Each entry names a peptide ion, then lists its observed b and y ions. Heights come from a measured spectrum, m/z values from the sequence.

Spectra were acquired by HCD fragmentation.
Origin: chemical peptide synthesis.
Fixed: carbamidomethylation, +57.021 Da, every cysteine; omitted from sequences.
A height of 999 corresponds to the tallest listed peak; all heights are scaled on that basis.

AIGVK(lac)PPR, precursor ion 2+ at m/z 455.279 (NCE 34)
175.119 [121] (y1)
185.128 [126] (b2)
242.150 [84] (b3)
272.172 [22] (y2)
285.174 [62] (y4++)
334.708 [8] (y5++)
341.218 [9] (b4)
369.224 [359] (y3)
419.761 [6] (y7++)
569.341 [321] (y4)
668.409 [61] (y5)
725.430 [999] (y6)

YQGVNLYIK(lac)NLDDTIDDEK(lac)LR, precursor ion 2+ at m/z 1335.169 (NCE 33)
175.119 [465] (y1)
288.203 [168] (y2)
292.129 [632] (b2)
349.151 [756] (b3)
448.219 [246] (b4)
488.319 [312] (y3)
617.362 [768] (y4)
675.346 [374] (b6)
732.389 [684] (y5)
838.409 [103] (b7)
847.416 [457] (y6)
960.500 [117] (y7)
1061.547 [746] (y8)
1176.574 [731] (y9)
1291.601 [803] (y10)
1404.685 [489] (y11)
1518.728 [999] (y12)
1718.844 [926] (y13)
1831.928 [650] (y14)
1994.992 [260] (y15)

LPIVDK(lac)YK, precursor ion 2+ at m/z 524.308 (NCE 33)
147.113 [86] (y1)
211.144 [421] (b2)
310.176 [97] (y2)
324.228 [44] (b3)
362.697 [5] (y5++)
419.239 [7] (y6++)
423.297 [10] (b4)
467.766 [716] (y7++)
510.292 [161] (y3)
625.319 [295] (y4)
724.388 [999] (y5)
837.472 [634] (y6)
934.524 [300] (y7)